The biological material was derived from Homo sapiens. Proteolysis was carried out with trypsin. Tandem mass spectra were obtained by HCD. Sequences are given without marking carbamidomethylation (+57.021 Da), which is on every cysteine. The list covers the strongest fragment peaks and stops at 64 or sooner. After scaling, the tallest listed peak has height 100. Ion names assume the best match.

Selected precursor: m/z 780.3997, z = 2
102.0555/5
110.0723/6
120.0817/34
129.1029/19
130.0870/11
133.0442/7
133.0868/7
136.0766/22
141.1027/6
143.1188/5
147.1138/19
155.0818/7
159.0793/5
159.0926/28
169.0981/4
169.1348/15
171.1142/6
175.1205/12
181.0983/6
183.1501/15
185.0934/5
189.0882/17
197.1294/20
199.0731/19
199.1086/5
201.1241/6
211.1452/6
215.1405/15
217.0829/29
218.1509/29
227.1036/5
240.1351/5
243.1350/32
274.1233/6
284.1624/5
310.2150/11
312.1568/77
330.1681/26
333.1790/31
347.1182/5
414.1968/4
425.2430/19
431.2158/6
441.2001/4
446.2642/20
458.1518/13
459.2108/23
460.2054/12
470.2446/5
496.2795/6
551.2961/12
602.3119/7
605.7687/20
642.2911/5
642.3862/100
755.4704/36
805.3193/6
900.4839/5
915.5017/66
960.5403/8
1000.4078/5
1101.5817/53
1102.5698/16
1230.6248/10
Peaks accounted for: 147.1138: y1 | 218.1509: y2 | 333.1790: y3 | 446.2642: y4 | 642.3862: y6 | 755.4704: y7 | 915.5017: y8 | 1101.5817: y9 | 551.2961: y9^2+ | 1230.6248: y10 | 217.0829: b2 | 330.1681: b3 | 459.2108: b4 | 805.3193: b6 | 129.1029: y1-18 | 130.0870: y1-17 | 201.1241: y2-17 | 199.0731: b2-18 | 312.1568: b3-18 | 441.2001: b4-18 | 189.0882: a2 | 431.2158: a4 | 169.1348: PV-28 internal | 183.1501: LP-28 internal | 197.1294: PV internal | 211.1452: LP internal | 215.1405: TL internal | 243.1350: LE internal | 274.1233: CL internal | 310.2150: LPV internal | 347.1182: WC internal | 425.2430: PVID internal | 460.2054: WCL internal | 470.2446: CLPV internal | 496.2795: PVIDA internal | 102.0555: imm(E) | 133.0442: imm(C(cam)) | 159.0926: imm(W)
Putative IDs:
* N[Deamidated]TLEWCLPVIDAK: 0.99
Modified residues: deamidation on N1 | Elemental formula: C70H110N16O22S | Calculated mass: 1558.7701 Da | Protein's organism: Homo sapiens | Precursor neutral mass: 1558.785 Da